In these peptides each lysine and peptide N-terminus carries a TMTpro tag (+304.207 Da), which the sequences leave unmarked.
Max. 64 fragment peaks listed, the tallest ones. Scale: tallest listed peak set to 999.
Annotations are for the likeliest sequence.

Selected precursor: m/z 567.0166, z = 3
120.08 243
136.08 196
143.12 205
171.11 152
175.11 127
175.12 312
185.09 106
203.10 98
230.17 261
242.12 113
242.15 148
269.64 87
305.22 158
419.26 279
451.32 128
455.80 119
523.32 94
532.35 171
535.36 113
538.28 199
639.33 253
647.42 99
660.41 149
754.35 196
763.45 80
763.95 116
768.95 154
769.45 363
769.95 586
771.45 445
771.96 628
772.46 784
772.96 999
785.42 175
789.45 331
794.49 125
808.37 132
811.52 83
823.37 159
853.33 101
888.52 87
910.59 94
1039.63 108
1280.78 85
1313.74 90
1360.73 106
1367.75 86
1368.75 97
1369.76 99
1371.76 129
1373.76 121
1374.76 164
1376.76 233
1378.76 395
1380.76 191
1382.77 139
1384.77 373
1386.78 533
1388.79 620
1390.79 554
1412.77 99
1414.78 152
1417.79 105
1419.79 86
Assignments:
- y1 +R, 175.12
- y4 +FGK, 811.52
- y5 +V, 910.59
- y5++, 455.80
- y6 +E, 1039.63
- y8 +LQ, 1280.78
- b1 +N, 419.26
- b2 +L, 532.35
- b3 +Q, 660.41
- b4 +E, 789.45
- b5 +V, 888.52
- y3-NH3, 647.42
- y4-NH3, 794.49
- Imm-F, 120.08
- cleaved tag, 305.22
Candidate: NLQEVFGKR (99%)
Modified residues: only the fixed ones; Chemical formula: C64[13C]14H129N17[15N]4O20; Calculated monoisotopic mass: 1698.0074 Da; Mass error: +12.1 ppm; Protein's organism: Mus musculus; Neutral mass: 1698.028 Da

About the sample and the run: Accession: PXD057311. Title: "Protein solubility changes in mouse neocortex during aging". The sample comes from Mus musculus. The sample: run type: fraction series; material: neocortex; fraction: basic pH fraction 30. The enzyme used for digestion was trypsin. The peptide ions were fragmented by HCD; the mass spectrometer was Orbitrap Exploris 480.